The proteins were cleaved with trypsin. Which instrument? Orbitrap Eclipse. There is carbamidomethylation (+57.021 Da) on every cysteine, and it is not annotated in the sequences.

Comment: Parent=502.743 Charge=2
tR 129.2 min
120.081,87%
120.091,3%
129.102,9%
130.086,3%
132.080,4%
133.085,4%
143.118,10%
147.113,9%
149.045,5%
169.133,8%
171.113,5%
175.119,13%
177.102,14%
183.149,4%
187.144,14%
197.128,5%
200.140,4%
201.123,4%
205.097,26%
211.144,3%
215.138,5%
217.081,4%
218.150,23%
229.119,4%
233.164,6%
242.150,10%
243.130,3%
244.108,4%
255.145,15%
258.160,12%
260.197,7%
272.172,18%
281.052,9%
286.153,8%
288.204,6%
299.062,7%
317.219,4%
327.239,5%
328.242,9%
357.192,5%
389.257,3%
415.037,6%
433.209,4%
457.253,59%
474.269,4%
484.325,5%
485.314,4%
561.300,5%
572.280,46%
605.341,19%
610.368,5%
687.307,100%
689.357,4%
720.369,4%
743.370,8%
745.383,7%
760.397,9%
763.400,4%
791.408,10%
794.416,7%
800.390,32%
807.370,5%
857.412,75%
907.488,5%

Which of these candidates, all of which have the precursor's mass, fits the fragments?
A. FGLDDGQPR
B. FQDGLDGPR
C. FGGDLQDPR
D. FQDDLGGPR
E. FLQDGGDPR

Candidate A.

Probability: 0.99
Marked peaks:
120.081 Imm-F
143.118 GL-CO internal
171.113 GL internal
175.119 y1+
177.102 a2+
201.123 LD-CO internal
205.097 b2+
229.119 LD internal
255.145 y2-NH3+
272.172 y2+
433.209 b4+
457.253 y4+
572.280 y5+
687.307 y6+
800.390 y7+
857.412 y8+